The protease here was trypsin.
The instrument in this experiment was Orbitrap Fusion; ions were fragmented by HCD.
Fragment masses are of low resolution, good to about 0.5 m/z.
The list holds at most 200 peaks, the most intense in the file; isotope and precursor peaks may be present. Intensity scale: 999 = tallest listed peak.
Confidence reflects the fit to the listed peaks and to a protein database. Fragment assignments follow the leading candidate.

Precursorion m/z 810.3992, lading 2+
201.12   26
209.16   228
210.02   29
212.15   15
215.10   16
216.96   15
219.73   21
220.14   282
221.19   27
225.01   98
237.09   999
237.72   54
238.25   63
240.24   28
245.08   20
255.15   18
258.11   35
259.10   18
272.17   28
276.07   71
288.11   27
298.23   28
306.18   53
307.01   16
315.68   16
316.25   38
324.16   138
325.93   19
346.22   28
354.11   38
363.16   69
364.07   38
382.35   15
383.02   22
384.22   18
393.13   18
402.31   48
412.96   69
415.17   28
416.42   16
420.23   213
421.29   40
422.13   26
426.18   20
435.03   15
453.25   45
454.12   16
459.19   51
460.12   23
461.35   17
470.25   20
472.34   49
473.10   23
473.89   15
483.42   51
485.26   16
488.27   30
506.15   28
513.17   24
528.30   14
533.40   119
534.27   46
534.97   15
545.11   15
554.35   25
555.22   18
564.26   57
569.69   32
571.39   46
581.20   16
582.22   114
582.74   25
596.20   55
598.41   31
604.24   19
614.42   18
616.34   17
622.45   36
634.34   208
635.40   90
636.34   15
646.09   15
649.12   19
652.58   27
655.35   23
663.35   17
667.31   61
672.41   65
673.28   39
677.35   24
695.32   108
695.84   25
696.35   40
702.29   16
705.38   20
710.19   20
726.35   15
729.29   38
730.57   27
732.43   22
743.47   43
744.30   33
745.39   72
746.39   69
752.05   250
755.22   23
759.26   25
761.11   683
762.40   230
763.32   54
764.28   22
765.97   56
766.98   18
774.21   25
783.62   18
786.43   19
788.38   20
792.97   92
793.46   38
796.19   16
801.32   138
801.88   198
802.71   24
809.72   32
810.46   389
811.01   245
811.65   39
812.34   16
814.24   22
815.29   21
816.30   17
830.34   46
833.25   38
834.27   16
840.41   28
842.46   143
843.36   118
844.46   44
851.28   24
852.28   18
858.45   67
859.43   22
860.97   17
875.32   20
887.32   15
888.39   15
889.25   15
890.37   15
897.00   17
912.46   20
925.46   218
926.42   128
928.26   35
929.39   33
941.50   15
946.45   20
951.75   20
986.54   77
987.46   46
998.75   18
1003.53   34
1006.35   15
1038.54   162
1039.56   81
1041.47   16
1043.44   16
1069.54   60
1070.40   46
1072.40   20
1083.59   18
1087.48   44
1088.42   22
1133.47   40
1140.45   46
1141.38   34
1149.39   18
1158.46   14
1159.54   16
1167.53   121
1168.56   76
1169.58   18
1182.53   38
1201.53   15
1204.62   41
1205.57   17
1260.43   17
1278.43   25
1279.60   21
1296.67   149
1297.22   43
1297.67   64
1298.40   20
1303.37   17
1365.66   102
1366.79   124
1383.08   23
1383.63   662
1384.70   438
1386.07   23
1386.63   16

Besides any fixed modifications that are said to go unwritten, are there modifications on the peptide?
No reportable modification.

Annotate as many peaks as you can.
ion	m/z
y2 +EK	276.07
y3 +S	363.16
y4 +G	420.23
y5 +I	533.40
y6 +T	634.34
y7 +Q	762.40
y8 +Y	925.46
y9 +L	1038.54
y10 +E	1167.53
y11 +E	1296.67
y12 +S	1383.63
y13++ +H	761.11
b2 +VH	237.09
b3 +S	324.16
b4 +E	453.25
b5 +E	582.22
b6 +L	695.32
b7 +Y	858.45
b8 +Q	986.54
b9 +T	1087.48
y2-H2O	258.11
y7-NH3	745.39
y12-H2O	1365.66
y13-H2O++	752.05
b2-NH3	220.14
b3-H2O	306.18
b5-H2O	564.26
b6-H2O	677.35
b7-H2O	840.41
b9-H2O	1069.54
b10-H2O	1182.53
a2	209.16
a5	554.35
a6	667.31
precursor-H2O++	801.32
y4 isotope	421.29
b4 isotope	454.12
y5 isotope	534.27
y6 isotope	635.40
y7 isotope	763.32
b7 isotope	859.43
y8 isotope	926.42
b8 isotope	987.46
y9 isotope	1039.56
b9 isotope	1088.42
y10 isotope	1168.56
y12 isotope	1384.70

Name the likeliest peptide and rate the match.
VHSEELYQTIGSEK 99%

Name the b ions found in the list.
b2, b3, b4, b5, b6, b7, b8 and b9.